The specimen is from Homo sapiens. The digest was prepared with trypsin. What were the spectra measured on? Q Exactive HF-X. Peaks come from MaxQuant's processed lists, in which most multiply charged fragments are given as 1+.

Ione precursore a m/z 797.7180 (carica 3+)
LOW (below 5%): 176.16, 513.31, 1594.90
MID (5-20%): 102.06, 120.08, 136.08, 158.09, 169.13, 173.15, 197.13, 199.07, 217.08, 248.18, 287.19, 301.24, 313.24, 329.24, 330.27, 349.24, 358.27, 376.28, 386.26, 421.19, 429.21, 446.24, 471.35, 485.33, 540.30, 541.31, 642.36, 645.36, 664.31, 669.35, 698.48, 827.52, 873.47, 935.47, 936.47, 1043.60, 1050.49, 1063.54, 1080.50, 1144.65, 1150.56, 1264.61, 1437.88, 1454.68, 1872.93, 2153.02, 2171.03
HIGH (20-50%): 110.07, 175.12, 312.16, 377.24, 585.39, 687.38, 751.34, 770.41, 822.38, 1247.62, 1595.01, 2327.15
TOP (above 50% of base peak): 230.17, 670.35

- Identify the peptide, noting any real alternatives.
  [+229.1629]-GVVC[+57.0215]IDEFDK[+229.1629]M[+15.9949]SDMDR
Match probability: 98%

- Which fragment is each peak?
    102.06 imm E
  120.08 imm F
  158.09 y1-NH3
  175.12 y1
  230.17 tag ion
  287.19 b1
  358.27 a2
  386.26 b2
  421.19 y3
  485.33 b3
  645.36 b4
  873.47 b6
  1063.54 y7-CH4SO
  1264.61 b9
  1454.68 y10-CH4SO

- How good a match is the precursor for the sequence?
  Since the calculated m/z is 797.7180, the error works out to 0.0 ppm.

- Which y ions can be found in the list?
  y1 and y3.